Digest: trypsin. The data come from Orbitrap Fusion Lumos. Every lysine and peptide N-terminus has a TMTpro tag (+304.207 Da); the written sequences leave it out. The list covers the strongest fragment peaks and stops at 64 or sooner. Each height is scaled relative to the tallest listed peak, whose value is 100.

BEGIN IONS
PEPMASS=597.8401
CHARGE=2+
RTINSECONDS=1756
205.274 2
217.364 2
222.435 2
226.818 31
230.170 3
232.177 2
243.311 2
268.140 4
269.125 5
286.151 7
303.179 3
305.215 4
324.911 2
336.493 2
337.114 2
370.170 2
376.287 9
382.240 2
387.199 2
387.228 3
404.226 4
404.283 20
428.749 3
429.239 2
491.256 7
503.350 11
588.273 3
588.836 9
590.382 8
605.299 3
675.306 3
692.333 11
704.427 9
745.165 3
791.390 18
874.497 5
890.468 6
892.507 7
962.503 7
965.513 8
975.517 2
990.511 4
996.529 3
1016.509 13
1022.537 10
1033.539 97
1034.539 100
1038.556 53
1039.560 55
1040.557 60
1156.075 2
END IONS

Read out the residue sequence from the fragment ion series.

Precursor neutral mass is 1193.666 Da (m/z 597.8401, charge state 2+).

y ladder as read from the C-terminus, with water plus a proton (19.018) as the base:
y2 303.179: +284.161 = a gap, perhaps Q + R
y3 404.226: +101.047 = T
y4 491.256: +87.030 = S
y5 605.299: +114.043 = N
y6 692.333: +87.034 = S
y7 791.390: +99.057 = V
Last y -> MH+ (whole peptide): 403.28 = V with the terminal +304.21

From the N-terminus, the b series, with one proton (1.007) as its origin:
b1 404.283: +403.276 = V with the terminal +304.21
b2 503.350: +99.067 = V
b3 590.382: +87.032 = S
b4 704.427: +114.045 = N
b6 892.507: +188.080 = a gap, perhaps G + M, or S + T
Step from the final b ion to the whole peptide (MH+ - H2O): 284.16 = a gap, perhaps Q + R

Putting the steps together: VVSNST(284.161 Da). This is not a full sequence.

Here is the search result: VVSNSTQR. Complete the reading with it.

QR weighs 284.160, for the gap of 284.161.
Peptide mass: 1193.669 Da (calculated).

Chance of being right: 0.99
Peak identities:
286.151	y(2)-17
303.179	y(2)
305.215	tag ion
376.287	a(1)
387.199	y(3)-17
404.226	y(3)
404.283	b(1)
491.256	y(4)
503.350	b(2)
588.273	y(5)-17
588.836	parent-18^2
590.382	b(3)
605.299	y(5)
675.306	y(6)-17
692.333	y(6)
704.427	b(4)
791.390	y(7)
874.497	b(6)-18
892.507	b(6)